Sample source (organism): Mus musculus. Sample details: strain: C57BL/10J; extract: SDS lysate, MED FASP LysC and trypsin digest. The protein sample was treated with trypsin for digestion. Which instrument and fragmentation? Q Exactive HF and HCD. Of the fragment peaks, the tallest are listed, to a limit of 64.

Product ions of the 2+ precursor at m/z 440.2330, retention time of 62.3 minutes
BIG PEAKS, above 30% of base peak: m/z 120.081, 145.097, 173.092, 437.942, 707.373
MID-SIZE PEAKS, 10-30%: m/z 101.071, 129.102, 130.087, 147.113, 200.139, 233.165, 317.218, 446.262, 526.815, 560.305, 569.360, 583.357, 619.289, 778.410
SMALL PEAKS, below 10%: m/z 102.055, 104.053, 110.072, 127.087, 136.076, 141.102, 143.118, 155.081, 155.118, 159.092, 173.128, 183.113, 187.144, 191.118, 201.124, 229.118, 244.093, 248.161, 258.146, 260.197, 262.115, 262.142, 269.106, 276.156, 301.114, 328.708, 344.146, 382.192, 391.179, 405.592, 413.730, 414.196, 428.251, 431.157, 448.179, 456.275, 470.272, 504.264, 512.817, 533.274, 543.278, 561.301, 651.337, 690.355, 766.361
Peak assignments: y1 +K at 147.113; y2 +L at 260.197; y3 +G at 317.218; y4 +E at 446.262; y5 +N at 560.305; y6 +F at 707.373; y7 +A at 778.410; b2 +TA at 173.092; y1-H2O at 129.102; y1-NH3 at 130.087; y4-H2O at 428.251; y5-NH3 at 543.278; b2-H2O at 155.081; a2 at 145.097; int. NE at 244.093; int. NEG at 301.114; int. NEGL at 414.196; immonium E at 102.055; immonium F at 120.081
Top hit: TAFNEGLK
Match confidence: 99%
Other contenders: none in contention
Modified residues: none | Formula: C39H62N10O13 | Calculated monoisotopic mass: 878.4498 Da | Intensity explained: 60% | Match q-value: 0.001 | Measured neutral mass: 878.451 Da | Peptide ends: one end was not made by the enzyme | Order taken from the database: none